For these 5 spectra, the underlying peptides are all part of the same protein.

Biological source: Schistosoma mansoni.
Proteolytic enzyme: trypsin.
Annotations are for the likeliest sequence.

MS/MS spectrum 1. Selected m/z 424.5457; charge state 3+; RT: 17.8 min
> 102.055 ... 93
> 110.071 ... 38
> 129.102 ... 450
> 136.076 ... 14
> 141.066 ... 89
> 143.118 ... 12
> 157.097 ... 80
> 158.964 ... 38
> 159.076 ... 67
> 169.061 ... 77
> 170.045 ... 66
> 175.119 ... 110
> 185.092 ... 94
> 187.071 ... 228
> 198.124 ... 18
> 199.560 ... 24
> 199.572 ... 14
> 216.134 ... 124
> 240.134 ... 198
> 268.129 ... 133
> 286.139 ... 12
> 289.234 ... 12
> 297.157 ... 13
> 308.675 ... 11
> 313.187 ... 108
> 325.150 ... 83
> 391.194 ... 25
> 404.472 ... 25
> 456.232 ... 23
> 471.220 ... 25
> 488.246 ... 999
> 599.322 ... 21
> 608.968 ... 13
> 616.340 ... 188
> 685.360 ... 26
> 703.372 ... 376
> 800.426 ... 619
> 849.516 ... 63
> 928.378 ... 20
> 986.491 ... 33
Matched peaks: {"y1 +R": 175.119, "y3 +SE": 391.194, "y4 +P": 488.246, "y5 +K": 616.340, "y5(2+)": 308.675, "y6 +S": 703.372, "y7 +P": 800.426, "y9 +GE": 986.491, "b2 +EG": 187.071, "b3 +V": 286.139, "y4-NH3": 471.220, "y6-H2O": 685.360, "y8-H2O(2+)": 456.232, "b2-H2O": 169.061, "b3-H2O": 268.129, "b4-H2O": 325.150, "a1": 102.055, "a2": 159.076, "internal GV-CO": 129.102, "internal GV": 157.097, "internal PS": 185.092, "internal SK-H2O": 198.124, "internal SK": 216.134, "internal PSK": 313.187}
Best hit: EGVGEPSKPSER, probability 0.99

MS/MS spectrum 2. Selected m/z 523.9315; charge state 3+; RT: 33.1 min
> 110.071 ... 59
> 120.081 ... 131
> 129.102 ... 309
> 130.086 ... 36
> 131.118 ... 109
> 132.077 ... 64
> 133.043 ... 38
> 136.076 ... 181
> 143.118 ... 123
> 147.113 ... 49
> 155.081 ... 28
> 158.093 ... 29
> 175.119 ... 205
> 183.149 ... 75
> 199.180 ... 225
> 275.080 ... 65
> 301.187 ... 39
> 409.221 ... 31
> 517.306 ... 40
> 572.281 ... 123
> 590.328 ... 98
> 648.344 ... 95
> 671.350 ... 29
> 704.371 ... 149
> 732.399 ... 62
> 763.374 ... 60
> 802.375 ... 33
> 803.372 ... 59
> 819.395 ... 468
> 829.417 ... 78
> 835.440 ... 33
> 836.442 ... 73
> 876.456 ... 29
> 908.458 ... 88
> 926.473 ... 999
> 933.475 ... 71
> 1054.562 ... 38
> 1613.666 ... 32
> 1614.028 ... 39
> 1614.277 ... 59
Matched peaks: {"y1 +R": 175.119, "y3 +SF": 409.221, "y4 +Y": 572.281, "y5 +V": 671.350, "y7 +GT": 829.417, "y8 +P": 926.473, "y9 +K": 1054.562, "y1-NH3": 158.093, "y8-H2O": 908.458, "internal PG": 155.081, "internal NC[+57.0215]": 275.080, "imm(F)": 120.081, "imm(C(cam))": 133.043, "imm(Y)": 136.076}
Best hit: IQNC[+57.0215]KPGTVYSFR, probability 0.99

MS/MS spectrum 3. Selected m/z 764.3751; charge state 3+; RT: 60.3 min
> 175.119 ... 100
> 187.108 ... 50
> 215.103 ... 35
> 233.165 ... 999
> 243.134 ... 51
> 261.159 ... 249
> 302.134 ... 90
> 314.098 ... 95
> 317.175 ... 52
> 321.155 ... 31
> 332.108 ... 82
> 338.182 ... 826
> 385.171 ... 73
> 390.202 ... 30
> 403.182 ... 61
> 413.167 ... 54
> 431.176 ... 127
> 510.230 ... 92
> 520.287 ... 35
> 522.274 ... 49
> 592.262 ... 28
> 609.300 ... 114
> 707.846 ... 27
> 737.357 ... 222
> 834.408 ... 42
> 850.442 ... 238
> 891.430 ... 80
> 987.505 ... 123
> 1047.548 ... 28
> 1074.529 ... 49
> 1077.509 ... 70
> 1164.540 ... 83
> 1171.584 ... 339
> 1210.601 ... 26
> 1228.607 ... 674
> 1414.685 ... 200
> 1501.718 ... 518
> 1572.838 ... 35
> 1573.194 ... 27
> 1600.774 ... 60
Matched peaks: {"y1 +R": 175.119, "y2 +Y": 338.182, "y4 +GD": 510.230, "y5 +V": 609.300, "y6 +Q": 737.357, "y7 +L": 850.442, "y8 +H": 987.505, "y9 +S": 1074.529, "y10 +P": 1171.584, "y11 +G": 1228.607, "y12 +W": 1414.685, "y12(2+)": 707.846, "y13 +S": 1501.718, "y14 +V": 1600.774, "b2 +FI": 261.159, "b3 +E": 390.202, "b5 +SD": 592.262, "y2-NH3": 321.155, "y11-H2O": 1210.601, "a2": 233.165, "internal VS": 187.108, "internal DV": 215.103, "internal IE": 243.134, "internal SDV": 302.134, "internal ESD-H2O": 314.098, "internal ESD": 332.108, "internal ESDV": 431.176}
Best hit: FIESDVVSWGPSHLQVGDYR, probability 0.99

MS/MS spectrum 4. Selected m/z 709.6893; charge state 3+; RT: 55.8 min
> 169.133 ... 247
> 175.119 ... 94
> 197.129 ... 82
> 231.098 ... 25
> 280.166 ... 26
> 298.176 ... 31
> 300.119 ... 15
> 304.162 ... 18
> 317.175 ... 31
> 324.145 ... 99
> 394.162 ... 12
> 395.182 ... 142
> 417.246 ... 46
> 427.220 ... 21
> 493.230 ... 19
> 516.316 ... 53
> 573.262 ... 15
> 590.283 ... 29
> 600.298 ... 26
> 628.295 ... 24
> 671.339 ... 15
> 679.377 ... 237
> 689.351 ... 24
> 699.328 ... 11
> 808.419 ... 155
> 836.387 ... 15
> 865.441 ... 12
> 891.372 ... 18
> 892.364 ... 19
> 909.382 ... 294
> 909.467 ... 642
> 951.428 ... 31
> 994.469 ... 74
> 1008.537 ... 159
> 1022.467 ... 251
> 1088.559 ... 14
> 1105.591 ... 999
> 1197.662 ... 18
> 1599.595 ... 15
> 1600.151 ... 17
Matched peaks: {"y1 +R": 175.119, "y2 +E": 304.162, "y3 +I": 417.246, "y4 +V": 516.316, "y5 +Y": 679.377, "y6 +E": 808.419, "y7 +T": 909.467, "y8 +V": 1008.537, "y9 +P": 1105.591, "b2 +WH": 324.145, "b3 +A": 395.182, "b9": 909.382, "b10 +L": 1022.467, "y9-NH3": 1088.559, "b9-H2O": 891.372, "a10": 994.469, "internal PV-CO": 169.133, "internal PV": 197.129, "internal TE": 231.098, "internal PVT-H2O": 280.166, "internal PVT": 298.176, "internal PSD": 300.119, "internal TEY": 394.162, "internal PVTE": 427.220, "internal VTEY": 493.230, "internal PVTEY": 590.283, "internal PVTEYV": 689.351}
Best hit: WHAPSDTGGLPVTEYVIER, probability 0.99

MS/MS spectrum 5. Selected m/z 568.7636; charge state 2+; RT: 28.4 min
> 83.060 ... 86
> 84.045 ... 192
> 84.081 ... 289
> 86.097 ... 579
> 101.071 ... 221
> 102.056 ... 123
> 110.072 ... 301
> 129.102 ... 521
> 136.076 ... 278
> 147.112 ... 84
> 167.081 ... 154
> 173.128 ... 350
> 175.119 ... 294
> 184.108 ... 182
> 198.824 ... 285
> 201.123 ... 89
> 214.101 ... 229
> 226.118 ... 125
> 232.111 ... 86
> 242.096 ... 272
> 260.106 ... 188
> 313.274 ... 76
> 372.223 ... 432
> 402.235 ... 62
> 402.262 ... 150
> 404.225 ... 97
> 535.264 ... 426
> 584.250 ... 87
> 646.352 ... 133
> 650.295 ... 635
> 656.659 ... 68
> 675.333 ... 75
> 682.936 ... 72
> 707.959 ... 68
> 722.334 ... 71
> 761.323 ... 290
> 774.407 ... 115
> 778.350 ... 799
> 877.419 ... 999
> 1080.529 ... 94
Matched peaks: {"y1 +R": 175.119, "y3 +TQ": 404.225, "y4 +M": 535.264, "y5 +D": 650.295, "y6 +Q": 778.350, "y7 +V": 877.419, "b2 +QM": 260.106, "y6-NH3": 761.323, "b2-H2O": 242.096, "b5-H2O": 584.250, "a1": 101.071, "a2": 232.111, "imm(Q-NH3)": 84.045}
Best hit: QMVQDMTQR, probability 0.99

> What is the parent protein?
Titin (A0A5K4F423).